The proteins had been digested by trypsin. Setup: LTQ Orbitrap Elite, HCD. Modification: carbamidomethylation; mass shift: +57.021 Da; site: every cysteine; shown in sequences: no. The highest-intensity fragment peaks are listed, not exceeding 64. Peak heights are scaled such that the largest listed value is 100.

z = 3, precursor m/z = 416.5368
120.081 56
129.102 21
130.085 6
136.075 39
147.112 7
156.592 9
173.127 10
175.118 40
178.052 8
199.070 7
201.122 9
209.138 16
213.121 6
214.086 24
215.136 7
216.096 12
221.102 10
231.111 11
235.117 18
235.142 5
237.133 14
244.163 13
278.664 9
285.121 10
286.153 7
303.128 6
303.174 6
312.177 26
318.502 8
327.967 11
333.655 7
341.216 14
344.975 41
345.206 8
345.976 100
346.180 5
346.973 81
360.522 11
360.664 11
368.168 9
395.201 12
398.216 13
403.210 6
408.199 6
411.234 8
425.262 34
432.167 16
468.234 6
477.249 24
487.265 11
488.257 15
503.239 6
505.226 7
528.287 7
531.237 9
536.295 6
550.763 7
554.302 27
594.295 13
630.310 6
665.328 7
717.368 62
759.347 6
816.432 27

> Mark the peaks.
m/z 175.118: y1 +R
m/z 312.177: y2 +H
m/z 156.592: y2^2
m/z 425.262: y3 +L
m/z 554.302: y4 +E
m/z 717.368: y5 +Y
m/z 816.432: y6 +V
m/z 477.249: y7^2 +H
m/z 318.502: y7^3
m/z 550.763: y8^2 +M(+15.99)
m/z 432.167: b3 +FM(+15.99)H
m/z 531.237: b4 +V
m/z 536.295: y4-H2O
m/z 231.111: b2-CH4SO
m/z 368.168: b3-CH4SO
m/z 759.347: b6-CH4SO
m/z 503.239: a4
m/z 395.201: precursor-CH4SO^3
m/z 120.081: F immonium
m/z 136.075: Y immonium

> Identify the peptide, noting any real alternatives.
FM(+15.99)HVYELHR
Confidence in the match: very strong, 99%